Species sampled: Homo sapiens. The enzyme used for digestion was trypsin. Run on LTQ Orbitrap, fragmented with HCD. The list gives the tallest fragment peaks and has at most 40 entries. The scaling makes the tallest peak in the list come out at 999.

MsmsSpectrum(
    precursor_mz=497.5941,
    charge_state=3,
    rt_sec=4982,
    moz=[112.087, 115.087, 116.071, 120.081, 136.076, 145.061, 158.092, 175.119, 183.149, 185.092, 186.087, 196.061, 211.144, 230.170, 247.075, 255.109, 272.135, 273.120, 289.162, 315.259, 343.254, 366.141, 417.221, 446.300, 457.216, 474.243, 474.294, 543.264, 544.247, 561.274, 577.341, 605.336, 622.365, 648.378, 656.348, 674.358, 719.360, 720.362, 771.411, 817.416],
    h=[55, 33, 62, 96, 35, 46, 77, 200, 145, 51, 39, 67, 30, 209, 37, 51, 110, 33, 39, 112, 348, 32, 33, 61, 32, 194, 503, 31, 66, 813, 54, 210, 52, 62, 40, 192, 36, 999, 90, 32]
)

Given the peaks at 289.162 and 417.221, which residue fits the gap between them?
With a residue mass of 128.059, glutamine (Q) matches the gap of 128.059.

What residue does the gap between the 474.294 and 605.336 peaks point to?
It works out to 131.042, which fits methionine (M) (residue mass 131.040).

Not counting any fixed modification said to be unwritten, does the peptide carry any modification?
Yes, record a TMT 6/10/11-plex tag on the N-terminus.

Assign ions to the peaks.
y1 (175.119) | y2 (289.162) | y3 (417.221) | y4 (474.243) | y5 (561.274) | y6 (674.358) | y7 (771.411) | b1 (343.254) | b2 (474.294) | b3 (605.336) | b4 (720.362) | b5 (817.416) | y1-NH3 (158.092) | y2-NH3 (272.135) | y4-NH3 (457.216) | y5-H2O (543.264) | y5-NH3 (544.247) | y6-H2O (656.348) | a1 (315.259) | a2 (446.300) | a3 (577.341) | internal-SG (145.061) | internal-PL-CO (183.149) | internal-GQ (186.087) | internal-PL (211.144) | internal-MD (247.075) | internal-SGQ-H2O (255.109) | internal-SGQ (273.120) | immonium R-NH3 (112.087) | whole tag (230.170)

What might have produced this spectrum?
[+229.1629]-LMMDPLSGQNR
Conf.: almost certain